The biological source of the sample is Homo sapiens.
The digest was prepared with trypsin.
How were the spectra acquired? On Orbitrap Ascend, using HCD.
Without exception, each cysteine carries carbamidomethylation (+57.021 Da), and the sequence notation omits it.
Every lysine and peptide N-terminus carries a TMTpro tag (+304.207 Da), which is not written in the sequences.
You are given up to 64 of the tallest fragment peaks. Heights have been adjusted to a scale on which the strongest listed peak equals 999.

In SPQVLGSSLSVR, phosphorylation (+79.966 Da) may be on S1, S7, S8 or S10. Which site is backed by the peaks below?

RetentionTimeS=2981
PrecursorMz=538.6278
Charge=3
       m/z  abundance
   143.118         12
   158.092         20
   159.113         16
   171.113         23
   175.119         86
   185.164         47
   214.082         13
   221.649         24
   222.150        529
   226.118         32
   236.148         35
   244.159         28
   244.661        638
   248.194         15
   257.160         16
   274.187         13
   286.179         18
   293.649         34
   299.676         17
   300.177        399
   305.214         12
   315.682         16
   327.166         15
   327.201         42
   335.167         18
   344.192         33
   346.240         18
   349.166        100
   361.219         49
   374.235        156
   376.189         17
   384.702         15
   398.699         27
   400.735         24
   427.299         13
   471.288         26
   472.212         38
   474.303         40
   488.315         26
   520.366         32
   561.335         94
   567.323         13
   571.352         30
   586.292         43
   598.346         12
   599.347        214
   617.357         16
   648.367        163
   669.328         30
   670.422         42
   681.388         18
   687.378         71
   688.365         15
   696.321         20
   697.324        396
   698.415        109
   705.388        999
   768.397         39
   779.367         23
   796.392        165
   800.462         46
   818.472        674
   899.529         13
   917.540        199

Placement on S1 fits b3 at 697.324, y7 at 705.388 and y8 at 818.472; placement on S7 does not. Ion evidence (b3 at 697.324, y7 at 705.388 and y8 at 818.472) fits S1, not S8. A modification at S1 accounts for b3 at 697.324, y7 at 705.388 and y8 at 818.472, whereas one at S10 does not. Site = S1; peptide = S(ph)PQVLGSSLSVR.

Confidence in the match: fairly confident
Interpreted peaks: 143.12 internal LG-CO | 158.09 y1-NH3 | 171.11 internal LG | 175.12 y1 | 226.12 internal PQ | 257.16 y2-NH3 | 274.19 y2 | 305.21 tag ion | 315.68 y6-H2O++ | 344.19 y3-NH3 | 361.22 y3 | 400.74 y8-H2O++ | 471.29 b2-H3PO4 | 472.21 b1 | 474.30 y4 | 561.34 y5 | 599.35 b3-H3PO4 | 648.37 y6 | 669.33 a3 | 687.38 y7-H2O | 688.37 y7-NH3 | 697.32 b3 | 698.42 b4-H3PO4 | 705.39 y7 | 768.40 a4 | 779.37 b4-NH3 | 796.39 b4 | 800.46 y8-H2O | 818.47 y8 | 899.53 y9-H2O | 917.54 y9